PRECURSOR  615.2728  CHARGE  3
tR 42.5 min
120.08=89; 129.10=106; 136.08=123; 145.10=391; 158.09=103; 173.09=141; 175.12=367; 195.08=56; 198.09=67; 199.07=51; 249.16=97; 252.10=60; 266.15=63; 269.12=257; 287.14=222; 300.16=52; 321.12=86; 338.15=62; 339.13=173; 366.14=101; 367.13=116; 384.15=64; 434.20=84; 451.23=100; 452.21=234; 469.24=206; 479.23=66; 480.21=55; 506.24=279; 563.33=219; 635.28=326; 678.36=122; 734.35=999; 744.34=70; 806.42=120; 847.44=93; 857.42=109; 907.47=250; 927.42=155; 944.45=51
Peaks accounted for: 175.12 [y1], 563.33 [y4], 678.36 [y5], 806.42 [y6], 907.47 [y7], 173.09 [b2], 158.09 [y1-NH3], 145.10 [a2], 120.08 [imm F]
Best hit: TAESE(+57.02)MC(+57.02)ATQDFQLR
Reliability: 0.15
Other contenders: TAE(+57.02)SEMC(+57.02)ATQDFQLR [0.15]; TAESEM(+57.02)C(+57.02)ATQDFQLR [0.05]
Neutral mass: 1842.797 Da

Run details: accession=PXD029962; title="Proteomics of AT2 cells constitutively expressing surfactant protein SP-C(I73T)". The material is from Mus musculus. Experimental condition: strain: C57BL/6J; material: isolated lung alveolar type 2 cells; genotype: Sftpc I73T knock-in (I73T/CreERT). Protease for the digest: trypsin. Spectra were recorded on Q Exactive HF using HCD fragmentation.